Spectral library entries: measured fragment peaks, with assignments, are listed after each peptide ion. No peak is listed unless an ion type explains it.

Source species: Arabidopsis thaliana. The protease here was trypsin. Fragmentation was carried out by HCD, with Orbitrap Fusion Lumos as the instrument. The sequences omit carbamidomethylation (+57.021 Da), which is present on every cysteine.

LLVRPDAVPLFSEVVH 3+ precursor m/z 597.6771
(110.071 | 20) imm. H
(120.080 | 33) imm. F
(156.076 | 47) y1
(183.149 | 43) internal PL-CO
(199.180 | 15) a2
(211.143 | 25) internal PL
(255.145 | 18) y2
(358.212 | 13) internal PLF
(463.218 | 10) internal FSEV
(464.248 | 17) y8 2+
(570.289 | 18) y5
(574.285 | 13) internal PLFSE
(673.353 | 15) internal PLFSEV
(694.424 | 39) b6
(717.356 | 41) y6
(765.460 | 100) b7
(830.440 | 16) y7
(836.534 | 49) a8
(864.528 | 81) b8
(927.492 | 23) y8
Probability: 0.99